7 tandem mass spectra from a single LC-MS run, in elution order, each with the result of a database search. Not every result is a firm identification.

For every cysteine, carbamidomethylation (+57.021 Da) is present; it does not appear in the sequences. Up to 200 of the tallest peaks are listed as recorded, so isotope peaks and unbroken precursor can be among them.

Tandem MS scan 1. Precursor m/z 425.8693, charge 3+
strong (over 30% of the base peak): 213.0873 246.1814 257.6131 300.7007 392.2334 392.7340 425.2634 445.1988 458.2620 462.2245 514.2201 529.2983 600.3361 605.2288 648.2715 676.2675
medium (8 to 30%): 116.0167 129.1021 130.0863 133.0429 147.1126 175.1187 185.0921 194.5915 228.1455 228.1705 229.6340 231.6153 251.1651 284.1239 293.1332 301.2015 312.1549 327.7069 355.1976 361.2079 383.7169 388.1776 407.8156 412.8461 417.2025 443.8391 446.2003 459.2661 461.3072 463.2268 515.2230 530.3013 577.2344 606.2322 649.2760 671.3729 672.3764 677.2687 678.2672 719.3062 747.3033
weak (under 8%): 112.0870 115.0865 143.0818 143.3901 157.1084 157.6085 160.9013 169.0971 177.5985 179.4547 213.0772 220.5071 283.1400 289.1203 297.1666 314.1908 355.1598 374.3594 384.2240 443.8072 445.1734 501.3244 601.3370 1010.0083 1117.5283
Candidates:
1) RACGCAAAPDVK (confidence 99%)
Precursor error: +0.1 ppm
Bond coverage: 10 of 11
Source protein: Tenascin (TNC, P24821)
Protein positions: 109-120
Species: Homo sapiens
Residues whose order the peaks leave open: R1-A2
Identified fragments:
147.1126  y(1)
246.1814  y(2)
361.2079  y(3)
458.2620  y(4)
229.6340  y(4)++
529.2983  y(5)
600.3361  y(6)
671.3729  y(7)
228.1455  b(2)
388.1776  b(3)
194.5915  b(3)++
445.1988  b(4)
605.2288  b(5)
676.2675  b(6)
747.3033  b(7)
129.1021  y(1)-H2O
130.0863  y(1)-NH3
228.1705  y(2)-H2O
417.2025  a(4)
577.2344  a(5)
648.2715  a(6)
719.3062  a(7)
115.0865  internal AA-CO
143.0818  internal AA
169.0971  internal AP
185.0921  internal PD-CO
213.0873  internal PD
284.1239  internal APD
312.1549  internal PDV
355.1598  internal AAPD
112.0870  Imm-R-NH3
133.0429  Imm-C(cam)
446.2003  b(4) M+1
459.2661  y(4) M+1
530.3013  y(5) M+1
601.3370  y(6) M+1
606.2322  b(5) M+1
649.2760  a(6) M+1
672.3764  y(7) M+1
677.2687  b(6) M+1
678.2672  b(6) M+2

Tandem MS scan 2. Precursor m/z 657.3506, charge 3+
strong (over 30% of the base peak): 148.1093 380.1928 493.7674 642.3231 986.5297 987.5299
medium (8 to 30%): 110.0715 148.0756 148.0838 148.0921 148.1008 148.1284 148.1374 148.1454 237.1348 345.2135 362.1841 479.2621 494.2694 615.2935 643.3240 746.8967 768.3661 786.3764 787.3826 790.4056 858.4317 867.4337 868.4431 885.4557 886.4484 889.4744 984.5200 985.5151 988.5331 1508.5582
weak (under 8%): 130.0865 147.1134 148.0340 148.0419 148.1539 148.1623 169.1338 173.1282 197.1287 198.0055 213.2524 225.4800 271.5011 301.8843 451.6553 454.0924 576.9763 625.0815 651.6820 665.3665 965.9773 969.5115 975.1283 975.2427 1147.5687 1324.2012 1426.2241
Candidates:
1) ELHVYGSVVPVSSRDPTK (confidence 99%)
Precursor error: +1.6 ppm
Bond coverage: 10 of 17
Source protein: Elongator complex protein 3 (ELP3, Q9H9T3)
Protein positions: 474-491
Species: Homo sapiens
Residues whose order the peaks leave open: E1-H3, G6-S7, S12-D15, P16-T17
Identified fragments:
147.1134  y(1)
345.2135  y(3)
790.4056  y(7)
889.4744  y(8)
986.5297  y(9)
493.7674  y(9)++
380.1928  b(3)
479.2621  b(4)
642.3231  b(5)
786.3764  b(7)
885.4557  b(8)
984.5200  b(9)
130.0865  y(1)-NH3
969.5115  y(9)-NH3
362.1841  b(3)-H2O
768.3661  b(7)-H2O
867.4337  b(8)-H2O
746.8967  b(14)-H2O++
651.6820  parent-NH3+++
985.5151  parent++
169.1338  internal VP-CO
197.1287  internal VP
237.1348  internal HV
110.0715  Imm-H
494.2694  y(9)++ M+1
643.3240  b(5) M+1
787.3826  b(7) M+1
868.4431  b(8)-H2O M+1
987.5299  y(9) M+1
988.5331  y(9) M+2

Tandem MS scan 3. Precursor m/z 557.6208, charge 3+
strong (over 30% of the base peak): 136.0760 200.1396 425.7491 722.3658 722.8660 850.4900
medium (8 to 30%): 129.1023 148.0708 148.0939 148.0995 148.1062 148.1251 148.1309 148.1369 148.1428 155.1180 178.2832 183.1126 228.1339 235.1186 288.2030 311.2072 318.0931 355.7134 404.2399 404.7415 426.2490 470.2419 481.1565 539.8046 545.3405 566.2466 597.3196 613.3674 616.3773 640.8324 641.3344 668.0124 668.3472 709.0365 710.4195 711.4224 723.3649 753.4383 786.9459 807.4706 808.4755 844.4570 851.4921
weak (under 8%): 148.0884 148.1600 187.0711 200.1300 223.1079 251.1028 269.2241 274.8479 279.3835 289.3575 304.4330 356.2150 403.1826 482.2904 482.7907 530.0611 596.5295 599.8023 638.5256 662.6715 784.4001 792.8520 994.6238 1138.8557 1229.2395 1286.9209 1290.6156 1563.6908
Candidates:
1) NLYSDDIPHALREK (confidence 99%)
Precursor error: -1.1 ppm
Bond coverage: 9 of 13
Source protein: Eukaryotic translation initiation factor 3 subunit E (EIF3E, P60228)
Protein positions: 60-73
Species: Homo sapiens
Residues whose order the peaks leave open: N1-L2, L11-K14
Identified fragments:
545.3405  y(4)
616.3773  y(5)
753.4383  y(6)
850.4900  y(7)
425.7491  y(7)++
482.2904  y(8)++
539.8046  y(9)++
597.3196  y(10)++
640.8324  y(11)++
722.3658  y(12)++
228.1339  b(2)
129.1023  y(1)-H2O
200.1396  a(2)
223.1079  internal YS-CO
235.1186  internal PH
251.1028  internal YS
318.0931  internal SDD
481.1565  internal YSDD
136.0760  Imm-Y
426.2490  y(7)++ M+1
482.7907  y(8)++ M+1
641.3344  y(11)++ M+1
722.8660  y(12)++ M+1
723.3649  y(12)++ M+2
851.4921  y(7) M+1

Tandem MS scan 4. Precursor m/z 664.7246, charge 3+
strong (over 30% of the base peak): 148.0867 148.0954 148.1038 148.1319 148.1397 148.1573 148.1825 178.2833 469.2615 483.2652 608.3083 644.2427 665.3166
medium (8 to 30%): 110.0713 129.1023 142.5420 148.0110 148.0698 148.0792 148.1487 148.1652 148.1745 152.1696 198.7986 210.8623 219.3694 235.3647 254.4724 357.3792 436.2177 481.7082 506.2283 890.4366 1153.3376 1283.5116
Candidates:
1) KKPNATRPVTPPRGMITK (confidence 30%)
2) something else (confidence 70%)
Identified fragments:
129.1023  b(2)++

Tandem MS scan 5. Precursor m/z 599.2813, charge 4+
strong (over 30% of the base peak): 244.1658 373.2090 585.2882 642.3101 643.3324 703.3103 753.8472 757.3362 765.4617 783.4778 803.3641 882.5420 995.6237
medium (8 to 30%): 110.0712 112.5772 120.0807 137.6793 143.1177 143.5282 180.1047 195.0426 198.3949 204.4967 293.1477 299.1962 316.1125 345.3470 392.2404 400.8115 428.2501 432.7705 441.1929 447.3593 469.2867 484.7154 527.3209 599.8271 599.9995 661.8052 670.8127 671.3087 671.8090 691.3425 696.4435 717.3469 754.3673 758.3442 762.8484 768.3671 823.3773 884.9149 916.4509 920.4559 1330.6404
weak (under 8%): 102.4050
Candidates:
1) GKDEAMAIGGHWSPSLDGPDPEK (confidence 90%)
Precursor error: +0.1 ppm
Bond coverage: 7 of 22
Source protein: Cell division cycle and apoptosis regulator protein 1 (CCAR1, Q8IX12)
Protein positions: 493-515
Species: Homo sapiens
Residues whose order the peaks leave open: G1-A7, I8-S13, P14-S15, P19-D20, P21-K23
Identified fragments:
373.2090  y(3)
585.2882  y(5)
293.1477  y(5)++
642.3101  y(6)
757.3362  y(7)
703.3103  b(7)
670.8127  b(13)++
762.8484  b(15)++
661.8052  b(13)-H2O++
753.8472  b(15)-H2O++
316.1125  internal DEA
110.0712  Imm-H
671.3087  b(13)++ M+1
671.8090  b(13)++ M+2
758.3442  y(7) M+1

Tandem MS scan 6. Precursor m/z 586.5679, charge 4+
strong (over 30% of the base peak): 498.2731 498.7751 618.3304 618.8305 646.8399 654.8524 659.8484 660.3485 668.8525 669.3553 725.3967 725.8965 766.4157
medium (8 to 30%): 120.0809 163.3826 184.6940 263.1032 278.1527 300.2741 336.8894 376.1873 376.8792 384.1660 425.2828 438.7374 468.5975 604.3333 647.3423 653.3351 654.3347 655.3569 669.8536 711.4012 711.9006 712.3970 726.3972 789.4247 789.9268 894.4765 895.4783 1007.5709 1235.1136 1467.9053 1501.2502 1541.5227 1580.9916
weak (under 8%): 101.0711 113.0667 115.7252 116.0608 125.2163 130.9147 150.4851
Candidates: no confident match

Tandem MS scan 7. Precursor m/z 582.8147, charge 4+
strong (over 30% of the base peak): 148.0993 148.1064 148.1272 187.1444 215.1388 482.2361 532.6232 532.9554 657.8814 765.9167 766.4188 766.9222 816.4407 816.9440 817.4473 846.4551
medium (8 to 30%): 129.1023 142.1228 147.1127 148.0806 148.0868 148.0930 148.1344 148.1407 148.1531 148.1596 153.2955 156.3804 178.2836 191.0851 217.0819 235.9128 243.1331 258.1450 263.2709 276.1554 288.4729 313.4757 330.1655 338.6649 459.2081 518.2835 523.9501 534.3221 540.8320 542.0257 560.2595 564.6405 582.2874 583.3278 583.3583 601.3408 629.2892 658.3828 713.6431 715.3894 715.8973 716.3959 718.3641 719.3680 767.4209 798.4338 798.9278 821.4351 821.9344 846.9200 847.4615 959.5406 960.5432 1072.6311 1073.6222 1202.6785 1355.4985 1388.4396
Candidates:
1) LEKNLEAVETLNQLNSKDAAK (confidence 50%)
2) something else (confidence 50%)
Identified fragments:
147.1127  y(1)
846.4551  y(8)
601.3408  y(11)++
765.9167  y(14)++
243.1331  b(2)
798.4338  b(7)
129.1023  y(1)-H2O
258.1450  y(5)-NH3++
215.1388  a(2)
330.1655  internal VET
766.4188  y(14)++ M+1
766.9222  y(14)++ M+2
767.4209  y(14)++ M+3
847.4615  y(8) M+1

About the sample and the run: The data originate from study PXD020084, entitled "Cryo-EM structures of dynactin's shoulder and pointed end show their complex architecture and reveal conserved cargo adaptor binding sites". This sample is of Homo sapiens origin. Experimental condition: run type: fraction series; material: purified dynactin complex from brain; treatment: BS3 crosslinking; dose: 1.5 mM BS3; time: 2 hours crosslinking at 4 °C; extract: strong cation exchange crosslink enrichment; fraction: SCX fractions 20-21. Enzyme used for proteolysis: trypsin. Instrument: Orbitrap Fusion Lumos.